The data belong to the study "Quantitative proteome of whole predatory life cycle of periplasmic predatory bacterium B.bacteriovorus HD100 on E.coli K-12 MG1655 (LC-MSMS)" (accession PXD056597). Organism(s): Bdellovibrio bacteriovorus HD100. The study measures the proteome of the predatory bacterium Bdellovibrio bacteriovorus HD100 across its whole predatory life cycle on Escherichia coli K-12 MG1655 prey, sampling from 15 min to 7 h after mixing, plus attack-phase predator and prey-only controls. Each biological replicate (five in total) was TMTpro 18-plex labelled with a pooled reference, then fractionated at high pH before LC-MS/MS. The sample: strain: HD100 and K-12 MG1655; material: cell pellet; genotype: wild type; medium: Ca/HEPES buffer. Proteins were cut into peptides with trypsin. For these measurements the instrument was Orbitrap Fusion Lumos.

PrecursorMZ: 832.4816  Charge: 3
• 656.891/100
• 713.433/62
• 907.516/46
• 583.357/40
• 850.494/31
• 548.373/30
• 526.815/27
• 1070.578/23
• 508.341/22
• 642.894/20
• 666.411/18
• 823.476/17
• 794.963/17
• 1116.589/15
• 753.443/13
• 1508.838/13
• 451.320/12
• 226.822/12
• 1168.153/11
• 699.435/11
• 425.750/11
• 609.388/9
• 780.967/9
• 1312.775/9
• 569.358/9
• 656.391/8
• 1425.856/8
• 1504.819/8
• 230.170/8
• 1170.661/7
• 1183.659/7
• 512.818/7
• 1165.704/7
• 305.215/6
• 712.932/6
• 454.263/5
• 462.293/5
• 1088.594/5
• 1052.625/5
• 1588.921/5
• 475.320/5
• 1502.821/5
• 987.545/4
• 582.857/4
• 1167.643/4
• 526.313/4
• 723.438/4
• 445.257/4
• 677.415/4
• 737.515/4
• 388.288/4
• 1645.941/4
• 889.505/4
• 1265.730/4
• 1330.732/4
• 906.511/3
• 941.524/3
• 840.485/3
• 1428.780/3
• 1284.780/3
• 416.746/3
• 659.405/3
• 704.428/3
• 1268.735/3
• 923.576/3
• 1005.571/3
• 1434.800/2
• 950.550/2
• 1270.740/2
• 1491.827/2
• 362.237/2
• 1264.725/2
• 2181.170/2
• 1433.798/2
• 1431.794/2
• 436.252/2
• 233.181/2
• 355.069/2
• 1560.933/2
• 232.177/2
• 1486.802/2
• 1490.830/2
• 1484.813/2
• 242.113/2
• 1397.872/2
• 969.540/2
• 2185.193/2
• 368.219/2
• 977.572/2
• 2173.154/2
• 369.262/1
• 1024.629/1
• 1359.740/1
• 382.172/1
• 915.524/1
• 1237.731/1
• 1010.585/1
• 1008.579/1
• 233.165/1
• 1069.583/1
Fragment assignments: 451.320: y1; 508.341: y2; 609.388: y3; 666.411: y4; 753.443: y5; 850.494: y6; 425.750: y6++; 907.516: y7; 454.263: y7++; 1070.578: y8; 1183.659: y9; 1330.732: y10; 737.515: b1; 369.262: b1++; 923.576: b3; 462.293: b3++; 1052.625: b4; 526.815: b4++; 1165.704: b5; 583.357: b5++; 1312.775: b6; 656.891: b6++; 1425.856: b7; 713.433: b7++; 1588.921: b8; 794.963: b8++; 1645.941: b9; 823.476: b9++; 915.524: b11++; 368.219: y5-H2O++; 416.746: y6-H2O++; 889.505: y7-H2O; 445.257: y7-H2O++; 704.428: b7-H2O++; 906.511: b11-H2O++; 1024.629: a4; 1284.780: a6; 1397.872: a7; 1560.933: a8; 242.113: int(GPS); 305.215: cleaved tag
Rank 1: (+304.21)-K(+304.21)GEELFLYGPSGTGK(+304.21) (0.99)
Explained intensity: 66%
Organism: Bdellovibrio bacteriovorus
Order not shown by the fragments: G2-E3
Likely also present: (+304.21)-GLTFTYEPK(+304.21) [z=2] - 475.320: b2; 548.373: y2; 677.415: y3; 723.438: b4; 941.524: y5; 987.545: b6; 1088.594: y6; 1116.589: b7